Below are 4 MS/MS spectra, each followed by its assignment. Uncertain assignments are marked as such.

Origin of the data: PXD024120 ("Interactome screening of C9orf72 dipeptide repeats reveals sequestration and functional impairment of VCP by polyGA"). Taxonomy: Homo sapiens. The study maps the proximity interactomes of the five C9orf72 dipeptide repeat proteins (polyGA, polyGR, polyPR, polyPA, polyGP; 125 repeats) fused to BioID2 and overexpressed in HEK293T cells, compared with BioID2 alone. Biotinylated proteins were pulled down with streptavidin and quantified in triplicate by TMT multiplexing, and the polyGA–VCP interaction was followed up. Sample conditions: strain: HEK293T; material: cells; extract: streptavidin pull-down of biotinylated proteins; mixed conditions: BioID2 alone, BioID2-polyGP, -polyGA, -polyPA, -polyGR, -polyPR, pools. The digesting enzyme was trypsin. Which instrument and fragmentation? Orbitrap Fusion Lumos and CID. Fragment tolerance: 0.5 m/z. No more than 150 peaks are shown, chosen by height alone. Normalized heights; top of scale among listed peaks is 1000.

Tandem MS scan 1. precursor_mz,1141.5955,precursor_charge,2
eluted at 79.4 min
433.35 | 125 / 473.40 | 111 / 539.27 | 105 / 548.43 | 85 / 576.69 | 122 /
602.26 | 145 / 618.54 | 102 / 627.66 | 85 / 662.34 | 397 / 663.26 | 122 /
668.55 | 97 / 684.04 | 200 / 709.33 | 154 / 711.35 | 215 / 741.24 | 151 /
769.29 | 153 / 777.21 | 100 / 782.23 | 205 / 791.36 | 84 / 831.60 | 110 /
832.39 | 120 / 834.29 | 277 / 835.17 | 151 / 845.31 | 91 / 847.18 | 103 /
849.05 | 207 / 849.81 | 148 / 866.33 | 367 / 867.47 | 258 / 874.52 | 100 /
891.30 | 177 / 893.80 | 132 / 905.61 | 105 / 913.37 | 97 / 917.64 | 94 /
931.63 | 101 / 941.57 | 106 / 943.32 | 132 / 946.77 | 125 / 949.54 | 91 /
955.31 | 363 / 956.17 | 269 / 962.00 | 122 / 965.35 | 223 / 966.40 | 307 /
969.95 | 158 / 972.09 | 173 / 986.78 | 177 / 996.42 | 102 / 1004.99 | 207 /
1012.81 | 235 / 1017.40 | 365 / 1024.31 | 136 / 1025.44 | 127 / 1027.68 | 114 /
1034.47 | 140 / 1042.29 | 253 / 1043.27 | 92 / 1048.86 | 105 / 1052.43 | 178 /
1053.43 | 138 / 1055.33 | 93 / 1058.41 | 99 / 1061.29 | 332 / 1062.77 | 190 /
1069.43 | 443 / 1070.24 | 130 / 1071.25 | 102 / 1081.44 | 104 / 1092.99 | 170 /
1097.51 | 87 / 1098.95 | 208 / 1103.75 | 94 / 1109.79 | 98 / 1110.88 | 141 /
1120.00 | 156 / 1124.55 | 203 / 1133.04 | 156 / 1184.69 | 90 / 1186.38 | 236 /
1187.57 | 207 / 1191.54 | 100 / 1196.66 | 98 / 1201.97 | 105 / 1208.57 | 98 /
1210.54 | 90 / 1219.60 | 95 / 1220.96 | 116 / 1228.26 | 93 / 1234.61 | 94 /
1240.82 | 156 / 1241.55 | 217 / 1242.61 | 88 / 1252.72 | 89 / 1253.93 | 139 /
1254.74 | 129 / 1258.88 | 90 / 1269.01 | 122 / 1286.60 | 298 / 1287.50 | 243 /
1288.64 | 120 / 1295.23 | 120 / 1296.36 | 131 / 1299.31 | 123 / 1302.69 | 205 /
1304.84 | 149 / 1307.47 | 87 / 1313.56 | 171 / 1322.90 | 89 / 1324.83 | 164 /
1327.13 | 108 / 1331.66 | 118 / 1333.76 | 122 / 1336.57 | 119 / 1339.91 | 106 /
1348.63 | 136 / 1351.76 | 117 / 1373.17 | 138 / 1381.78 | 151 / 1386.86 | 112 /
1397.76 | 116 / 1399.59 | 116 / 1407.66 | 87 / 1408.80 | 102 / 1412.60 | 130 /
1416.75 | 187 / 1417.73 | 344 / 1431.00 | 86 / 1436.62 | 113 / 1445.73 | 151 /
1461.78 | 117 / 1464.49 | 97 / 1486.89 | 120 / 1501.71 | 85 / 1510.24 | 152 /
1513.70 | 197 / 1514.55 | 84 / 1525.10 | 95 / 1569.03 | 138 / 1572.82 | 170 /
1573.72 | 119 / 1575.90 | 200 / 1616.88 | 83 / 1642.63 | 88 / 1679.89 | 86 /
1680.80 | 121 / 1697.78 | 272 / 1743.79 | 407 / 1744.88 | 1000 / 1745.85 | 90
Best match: DMIILPEMVGSMVGVYNGK(+229.16) 0.75
Precursor neutral mass: 2281.176 Da
Identified fragments: [(866.33, "y6"), (965.35, "y7"), (943.32, "b8"), (1042.29, "b9"), (1186.38, "b11"), (1024.31, "b9-H2O"), (1081.44, "b10-H2O"), (867.47, "y6 13C"), (1043.27, "b9 13C"), (1187.57, "b11 13C")]

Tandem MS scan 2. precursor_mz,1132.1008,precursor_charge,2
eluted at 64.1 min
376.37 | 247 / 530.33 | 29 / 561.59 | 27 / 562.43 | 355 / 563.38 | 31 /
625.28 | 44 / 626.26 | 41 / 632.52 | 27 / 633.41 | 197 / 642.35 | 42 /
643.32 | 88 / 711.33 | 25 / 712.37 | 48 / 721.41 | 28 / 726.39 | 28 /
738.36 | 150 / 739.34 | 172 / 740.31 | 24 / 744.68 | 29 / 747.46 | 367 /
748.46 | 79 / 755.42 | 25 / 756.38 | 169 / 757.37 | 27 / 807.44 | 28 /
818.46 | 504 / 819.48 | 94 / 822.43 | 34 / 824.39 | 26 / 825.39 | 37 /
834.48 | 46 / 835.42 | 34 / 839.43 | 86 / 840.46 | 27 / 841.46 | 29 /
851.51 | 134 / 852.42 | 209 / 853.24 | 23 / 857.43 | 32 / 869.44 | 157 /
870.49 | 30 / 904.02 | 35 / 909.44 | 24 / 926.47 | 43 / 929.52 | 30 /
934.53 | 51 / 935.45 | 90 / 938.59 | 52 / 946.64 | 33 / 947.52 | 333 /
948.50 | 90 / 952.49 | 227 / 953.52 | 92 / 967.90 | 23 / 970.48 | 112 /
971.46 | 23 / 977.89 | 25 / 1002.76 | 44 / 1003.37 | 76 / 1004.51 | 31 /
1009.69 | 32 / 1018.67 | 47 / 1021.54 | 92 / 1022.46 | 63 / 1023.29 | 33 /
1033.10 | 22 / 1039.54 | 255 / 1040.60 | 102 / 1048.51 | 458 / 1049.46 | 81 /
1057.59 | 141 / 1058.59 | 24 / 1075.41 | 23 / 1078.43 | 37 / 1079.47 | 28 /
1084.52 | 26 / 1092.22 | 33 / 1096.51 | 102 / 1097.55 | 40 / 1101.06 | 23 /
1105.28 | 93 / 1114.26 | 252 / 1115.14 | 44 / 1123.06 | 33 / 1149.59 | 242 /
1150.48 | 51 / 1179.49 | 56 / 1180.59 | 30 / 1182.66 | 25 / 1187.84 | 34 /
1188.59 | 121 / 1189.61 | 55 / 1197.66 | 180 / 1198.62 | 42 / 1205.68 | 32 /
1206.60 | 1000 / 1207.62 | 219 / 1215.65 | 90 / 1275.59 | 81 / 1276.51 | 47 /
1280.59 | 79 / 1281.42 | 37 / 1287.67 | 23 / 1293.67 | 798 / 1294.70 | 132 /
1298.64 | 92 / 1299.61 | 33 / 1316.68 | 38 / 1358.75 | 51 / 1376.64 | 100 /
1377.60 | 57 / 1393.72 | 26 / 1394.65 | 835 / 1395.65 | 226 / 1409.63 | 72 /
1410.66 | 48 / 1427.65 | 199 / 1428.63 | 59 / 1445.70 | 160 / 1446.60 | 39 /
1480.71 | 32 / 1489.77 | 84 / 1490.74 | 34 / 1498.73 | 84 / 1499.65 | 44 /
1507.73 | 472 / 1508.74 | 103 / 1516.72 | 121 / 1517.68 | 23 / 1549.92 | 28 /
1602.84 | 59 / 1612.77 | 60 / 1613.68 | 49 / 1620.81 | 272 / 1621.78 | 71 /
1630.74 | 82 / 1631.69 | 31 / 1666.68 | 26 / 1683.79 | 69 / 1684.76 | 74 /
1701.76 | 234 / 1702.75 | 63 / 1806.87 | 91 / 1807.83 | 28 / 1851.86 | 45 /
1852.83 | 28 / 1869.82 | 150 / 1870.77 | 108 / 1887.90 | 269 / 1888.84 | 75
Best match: INTQWLLTSGTTEANAWK(+229.16) 0.99
Source protein: Streptavidin (P22629)
Organism: Streptomyces avidinii
Precursor neutral mass: 2262.187 Da
Residues whose order the peaks leave open: I1-Q4
Identified fragments: [(376.37, "y1"), (562.43, "y2"), (633.41, "y3"), (747.46, "y4"), (818.46, "y5"), (947.52, "y6"), (1048.51, "y7"), (1149.59, "y8"), (1206.60, "y9"), (1293.67, "y10"), (1394.65, "y11"), (1507.73, "y12"), (1620.81, "y13"), (1806.87, "y14"), (643.32, "b5"), (756.38, "b6"), (869.44, "b7"), (970.48, "b8"), (1057.59, "b9"), (1215.65, "b11"), (1316.68, "b12"), (1445.70, "b13"), (1516.72, "b14"), (1630.74, "b15"), (1701.76, "b16"), (1887.90, "b17"), (929.52, "y6-H2O"), (1188.59, "y9-H2O"), (1275.59, "y10-H2O"), (1376.64, "y11-H2O"), (1489.77, "y12-H2O"), (625.28, "b5-H2O"), (738.36, "b6-H2O"), (739.34, "b6-NH3"), (851.51, "b7-H2O"), (852.42, "b7-NH3"), (952.49, "b8-H2O"), (1039.54, "b9-H2O"), (1096.51, "b10-H2O"), (1197.66, "b11-H2O"), (1298.64, "b12-H2O"), (1427.65, "b13-H2O"), (1498.73, "b14-H2O"), (1612.77, "b15-H2O"), (1683.79, "b16-H2O"), (1869.82, "b17-H2O"), (841.46, "a7"), (563.38, "y2 13C"), (740.31, "b6-NH3 13C"), (748.46, "y4 13C"), (757.37, "b6 13C"), (819.48, "y5 13C"), (853.24, "b7-NH3 13C"), (870.49, "b7 13C"), (948.50, "y6 13C"), (971.46, "b8 13C"), (1040.60, "b9-H2O 13C"), (1049.46, "y7 13C"), (1058.59, "b9 13C"), (1150.48, "y8 13C"), (1207.62, "y9 13C"), (1276.51, "y10-H2O 13C"), (1294.70, "y10 13C"), (1395.65, "y11 13C"), (1446.60, "b13 13C"), (1508.74, "y12 13C"), (1517.68, "b14 13C"), (1621.78, "y13 13C"), (1631.69, "b15 13C"), (1702.75, "b16 13C"), (1807.83, "y14 13C"), (1870.77, "b17-H2O 13C"), (1888.84, "b17 13C")]

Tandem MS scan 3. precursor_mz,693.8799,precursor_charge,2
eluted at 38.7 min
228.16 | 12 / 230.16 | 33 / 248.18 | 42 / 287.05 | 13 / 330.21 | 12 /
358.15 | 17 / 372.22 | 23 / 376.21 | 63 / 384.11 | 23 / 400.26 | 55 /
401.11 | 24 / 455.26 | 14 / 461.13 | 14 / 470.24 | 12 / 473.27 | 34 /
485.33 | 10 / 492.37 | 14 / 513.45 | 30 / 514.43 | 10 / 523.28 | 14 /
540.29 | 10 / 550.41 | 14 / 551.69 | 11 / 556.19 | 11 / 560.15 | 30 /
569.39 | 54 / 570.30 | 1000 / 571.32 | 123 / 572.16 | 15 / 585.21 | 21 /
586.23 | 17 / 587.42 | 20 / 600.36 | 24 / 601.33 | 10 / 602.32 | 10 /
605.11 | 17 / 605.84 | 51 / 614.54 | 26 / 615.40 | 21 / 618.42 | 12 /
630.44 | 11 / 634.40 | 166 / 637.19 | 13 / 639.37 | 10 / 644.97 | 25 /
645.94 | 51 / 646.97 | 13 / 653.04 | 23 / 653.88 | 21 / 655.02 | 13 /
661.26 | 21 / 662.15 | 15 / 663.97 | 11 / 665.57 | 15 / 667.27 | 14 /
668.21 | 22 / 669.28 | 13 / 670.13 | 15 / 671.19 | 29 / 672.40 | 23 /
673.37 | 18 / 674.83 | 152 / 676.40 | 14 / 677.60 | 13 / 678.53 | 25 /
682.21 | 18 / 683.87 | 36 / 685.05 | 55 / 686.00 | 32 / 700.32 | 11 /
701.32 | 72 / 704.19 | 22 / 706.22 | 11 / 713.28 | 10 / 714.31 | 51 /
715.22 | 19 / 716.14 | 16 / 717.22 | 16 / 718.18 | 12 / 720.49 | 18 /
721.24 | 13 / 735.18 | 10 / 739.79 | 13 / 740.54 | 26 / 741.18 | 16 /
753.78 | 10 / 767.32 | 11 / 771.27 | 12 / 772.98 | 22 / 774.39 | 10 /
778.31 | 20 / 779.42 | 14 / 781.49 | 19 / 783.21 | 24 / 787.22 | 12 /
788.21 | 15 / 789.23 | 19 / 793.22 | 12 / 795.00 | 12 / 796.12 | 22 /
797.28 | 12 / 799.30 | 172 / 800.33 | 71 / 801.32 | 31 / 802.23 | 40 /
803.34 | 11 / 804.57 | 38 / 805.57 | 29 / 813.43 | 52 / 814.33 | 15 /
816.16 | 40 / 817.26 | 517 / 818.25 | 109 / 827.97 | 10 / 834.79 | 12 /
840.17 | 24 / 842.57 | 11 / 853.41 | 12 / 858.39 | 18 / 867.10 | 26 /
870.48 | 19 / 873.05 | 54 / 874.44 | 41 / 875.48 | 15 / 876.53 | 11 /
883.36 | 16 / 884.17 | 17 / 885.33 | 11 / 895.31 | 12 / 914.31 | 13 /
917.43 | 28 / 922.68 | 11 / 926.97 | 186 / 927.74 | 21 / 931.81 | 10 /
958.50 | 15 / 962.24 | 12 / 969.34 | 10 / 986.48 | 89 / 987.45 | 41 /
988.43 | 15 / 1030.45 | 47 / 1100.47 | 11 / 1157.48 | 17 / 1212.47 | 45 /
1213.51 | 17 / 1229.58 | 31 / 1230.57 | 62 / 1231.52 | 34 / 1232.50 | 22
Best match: IVEQDTMPPK(+229.16) 0.99
Precursor neutral mass: 1385.745 Da
Residues whose order the peaks leave open: I1-Q4
Identified fragments: [(376.21, "y1"), (473.27, "y2"), (570.30, "y3"), (701.32, "y4"), (917.43, "y6"), (585.21, "b5"), (817.26, "b7"), (668.21, "b6-H2O"), (799.30, "b7-H2O"), (571.32, "y3 13C"), (818.25, "b7 13C")]

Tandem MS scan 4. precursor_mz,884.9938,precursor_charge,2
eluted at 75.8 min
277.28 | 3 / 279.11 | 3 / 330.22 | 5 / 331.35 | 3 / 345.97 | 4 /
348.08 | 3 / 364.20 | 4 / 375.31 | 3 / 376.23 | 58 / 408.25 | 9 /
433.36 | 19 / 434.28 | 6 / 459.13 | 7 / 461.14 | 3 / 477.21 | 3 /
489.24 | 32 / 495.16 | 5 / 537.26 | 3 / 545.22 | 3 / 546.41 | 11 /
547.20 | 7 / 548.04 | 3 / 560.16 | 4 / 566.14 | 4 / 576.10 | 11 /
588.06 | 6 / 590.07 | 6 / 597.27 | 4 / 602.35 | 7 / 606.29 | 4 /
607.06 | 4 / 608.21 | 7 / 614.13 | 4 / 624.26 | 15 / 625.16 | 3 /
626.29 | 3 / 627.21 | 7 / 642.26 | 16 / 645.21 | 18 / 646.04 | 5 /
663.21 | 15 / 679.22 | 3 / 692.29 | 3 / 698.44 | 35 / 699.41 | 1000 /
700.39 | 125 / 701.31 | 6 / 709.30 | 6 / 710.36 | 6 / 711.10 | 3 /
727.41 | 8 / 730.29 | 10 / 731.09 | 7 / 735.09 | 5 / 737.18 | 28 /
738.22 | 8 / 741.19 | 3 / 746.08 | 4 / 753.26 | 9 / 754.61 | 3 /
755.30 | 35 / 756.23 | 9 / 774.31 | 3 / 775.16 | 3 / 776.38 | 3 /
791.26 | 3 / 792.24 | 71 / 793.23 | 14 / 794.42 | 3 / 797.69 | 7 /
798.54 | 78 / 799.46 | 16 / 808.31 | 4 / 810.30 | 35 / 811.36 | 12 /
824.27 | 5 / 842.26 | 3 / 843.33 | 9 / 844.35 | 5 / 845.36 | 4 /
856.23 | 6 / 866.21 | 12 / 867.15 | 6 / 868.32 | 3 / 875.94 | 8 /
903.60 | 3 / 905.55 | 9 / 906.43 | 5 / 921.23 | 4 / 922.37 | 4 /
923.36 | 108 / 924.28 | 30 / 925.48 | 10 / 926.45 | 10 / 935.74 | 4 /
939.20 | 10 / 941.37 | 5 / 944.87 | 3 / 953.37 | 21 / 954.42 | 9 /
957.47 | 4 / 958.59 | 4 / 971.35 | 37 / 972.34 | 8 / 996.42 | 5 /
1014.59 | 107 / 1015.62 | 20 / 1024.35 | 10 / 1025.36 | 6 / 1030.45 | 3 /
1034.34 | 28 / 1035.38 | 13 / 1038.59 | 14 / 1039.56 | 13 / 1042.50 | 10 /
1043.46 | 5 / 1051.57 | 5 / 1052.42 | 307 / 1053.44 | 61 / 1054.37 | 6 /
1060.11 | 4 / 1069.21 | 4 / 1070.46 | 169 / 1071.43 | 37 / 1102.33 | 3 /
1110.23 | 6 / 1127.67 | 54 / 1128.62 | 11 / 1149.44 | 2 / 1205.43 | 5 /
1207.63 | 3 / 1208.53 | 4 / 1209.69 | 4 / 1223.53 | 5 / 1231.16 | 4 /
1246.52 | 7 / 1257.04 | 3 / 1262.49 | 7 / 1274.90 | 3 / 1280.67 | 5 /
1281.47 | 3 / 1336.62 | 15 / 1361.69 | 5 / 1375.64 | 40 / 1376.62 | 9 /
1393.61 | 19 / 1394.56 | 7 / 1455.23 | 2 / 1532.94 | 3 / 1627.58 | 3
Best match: MFESFIESVPLLK(+229.16) 0.99
Source protein: cAMP-dependent protein kinase type II-alpha regulatory subunit (PRKAR2A, P13861)
Organism: Homo sapiens
Precursor neutral mass: 1767.973 Da
Residues whose order the peaks leave open: M1-F5, E7-S8, P10-L11
Identified fragments: [(376.23, "y1"), (489.24, "y2"), (699.41, "y4"), (798.54, "y5"), (1014.59, "y7"), (1127.67, "y8"), (755.30, "b6"), (971.35, "b8"), (1070.46, "b9"), (953.37, "b8-H2O"), (1052.42, "b9-H2O"), (1375.64, "b12-H2O"), (700.39, "y4 13C"), (756.23, "b6 13C"), (799.46, "y5 13C"), (954.42, "b8-H2O 13C"), (972.34, "b8 13C"), (1015.62, "y7 13C"), (1071.43, "b9 13C"), (1128.62, "y8 13C"), (1376.62, "b12-H2O 13C")]